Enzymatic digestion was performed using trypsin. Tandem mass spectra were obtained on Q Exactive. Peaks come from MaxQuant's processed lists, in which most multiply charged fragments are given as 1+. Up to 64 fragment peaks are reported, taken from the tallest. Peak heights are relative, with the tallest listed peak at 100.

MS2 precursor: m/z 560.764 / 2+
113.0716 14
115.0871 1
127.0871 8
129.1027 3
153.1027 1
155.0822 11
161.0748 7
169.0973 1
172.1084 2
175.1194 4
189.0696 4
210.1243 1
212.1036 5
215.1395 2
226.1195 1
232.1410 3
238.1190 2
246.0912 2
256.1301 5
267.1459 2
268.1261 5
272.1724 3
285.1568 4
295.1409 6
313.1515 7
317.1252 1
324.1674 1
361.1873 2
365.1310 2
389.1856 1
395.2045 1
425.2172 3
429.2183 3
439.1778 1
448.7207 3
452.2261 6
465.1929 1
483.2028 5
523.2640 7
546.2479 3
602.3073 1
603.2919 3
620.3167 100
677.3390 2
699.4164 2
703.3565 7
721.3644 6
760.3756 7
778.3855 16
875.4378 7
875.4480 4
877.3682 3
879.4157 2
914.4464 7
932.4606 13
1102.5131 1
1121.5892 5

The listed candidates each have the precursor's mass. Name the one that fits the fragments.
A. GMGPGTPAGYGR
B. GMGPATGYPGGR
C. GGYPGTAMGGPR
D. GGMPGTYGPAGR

GMGPGTPAGYGR (A). Compare the matched b and y ions: 13 for A, 7 for B, 2 for C and 8 for D.

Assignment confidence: near certain, 99%
Fragment assignments: 620.3167 = y6, 778.3855 = y8, 932.4606 = y10, 155.0822 = int GP, 127.0871 = int GP-CO, 161.0748 = a2, 875.4378 = y9, 523.2640 = y5, 703.3565 = y7-H2O, 914.4464 = y10-H2O, 313.1515 = int GPGT, 760.3756 = y8-H2O, 721.3644 = y7, 452.2261 = y4, 212.1036 = int GPG, 483.2028 = b6-H2O, 256.1301 = int PGT, 189.0696 = b2, 175.1194 = y1, 603.2919 = y6-NH3, 429.2183 = y9-H2O²⁺, 232.1410 = y2, 361.1873 = y7²⁺, 246.0912 = b3, 238.1190 = int PGT-H2O, 395.2045 = y3, 226.1195 = int PAG, 169.0973 = int PA, 389.1856 = int PAGY